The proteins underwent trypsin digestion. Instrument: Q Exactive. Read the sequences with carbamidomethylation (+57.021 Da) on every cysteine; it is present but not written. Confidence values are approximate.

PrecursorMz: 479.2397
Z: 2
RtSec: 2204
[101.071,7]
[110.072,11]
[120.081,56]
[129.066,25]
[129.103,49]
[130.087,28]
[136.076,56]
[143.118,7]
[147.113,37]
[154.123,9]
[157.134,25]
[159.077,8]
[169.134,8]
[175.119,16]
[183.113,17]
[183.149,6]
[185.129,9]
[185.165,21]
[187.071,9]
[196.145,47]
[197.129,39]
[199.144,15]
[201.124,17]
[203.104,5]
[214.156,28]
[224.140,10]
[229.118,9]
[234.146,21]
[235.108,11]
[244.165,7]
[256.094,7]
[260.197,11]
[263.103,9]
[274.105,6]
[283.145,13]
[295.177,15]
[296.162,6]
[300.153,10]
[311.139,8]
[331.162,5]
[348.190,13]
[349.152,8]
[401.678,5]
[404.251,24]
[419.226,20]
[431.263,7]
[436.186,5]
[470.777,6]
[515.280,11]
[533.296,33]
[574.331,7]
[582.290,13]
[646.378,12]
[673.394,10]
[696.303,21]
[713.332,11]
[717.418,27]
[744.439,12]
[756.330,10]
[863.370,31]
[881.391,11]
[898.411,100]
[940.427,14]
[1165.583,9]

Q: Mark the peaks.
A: 120.081 imm. F; 136.076 imm. Y; 129.103 y1-H2O; 147.113 y1; 130.087 y1-NH3; 234.146 y2; 419.226 y4; 201.124 a2; 348.190 y3; 582.290 y5; 229.118 b2; 349.152 int YAN; 331.162 y3-NH3; 436.186 int YANS

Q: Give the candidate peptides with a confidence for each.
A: LDFYANSK
Confidence in the match: 99%
Likely interfering peptide: QIAIEGSLK (2+, m/z 479.78): 260.197 y2; 404.251 y4; 533.296 y5; 646.378 y6; 717.418 y7